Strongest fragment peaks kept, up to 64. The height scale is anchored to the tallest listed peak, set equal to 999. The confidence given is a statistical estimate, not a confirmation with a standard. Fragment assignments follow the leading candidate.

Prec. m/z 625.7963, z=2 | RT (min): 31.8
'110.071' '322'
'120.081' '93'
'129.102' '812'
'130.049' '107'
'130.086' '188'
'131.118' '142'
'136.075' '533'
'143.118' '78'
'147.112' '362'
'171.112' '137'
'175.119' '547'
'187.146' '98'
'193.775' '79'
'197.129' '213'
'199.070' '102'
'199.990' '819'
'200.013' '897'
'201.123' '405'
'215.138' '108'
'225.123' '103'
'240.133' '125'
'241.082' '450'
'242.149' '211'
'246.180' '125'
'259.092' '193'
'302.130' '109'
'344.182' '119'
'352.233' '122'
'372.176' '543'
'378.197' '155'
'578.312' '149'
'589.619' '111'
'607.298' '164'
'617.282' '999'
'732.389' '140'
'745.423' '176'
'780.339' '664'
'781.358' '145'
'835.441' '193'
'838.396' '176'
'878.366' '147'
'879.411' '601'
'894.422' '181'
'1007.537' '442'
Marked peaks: 175.119 (y1 +R), 617.282 (y5), 780.339 (y6 +Y), 879.411 (y7 +V), 130.049 (b1 +(ac)-S), 259.092 (b2 +E), 372.176 (b3 +I), 241.082 (b2-H2O), 344.182 (a3), 136.075 (Imm-Y)
Plausible peptides:
1. (ac)-SEIVYPQGC(cam)R (99%)
Mods: acetylation on the N-terminus and carbamidomethylation on C9 | Chemical formula: C53H83N15O18S | Precursor mass error: +1.5 ppm | Backbone bonds with an ion: 6 of 9 | Protein match: Sister chromatid cohesion protein PDS5 homolog B-B isoform X1 (551462, A0A7M7GL74) | Taxon: Apis mellifera | Precursor neutral mass: 1249.578 Da | Stretches of unproven order: P6-C9

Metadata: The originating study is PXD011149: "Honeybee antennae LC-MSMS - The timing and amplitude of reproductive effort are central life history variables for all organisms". Sample species: Apis mellifera. The protease used was trypsin. The experiment used Q Exactive as its mass spectrometer.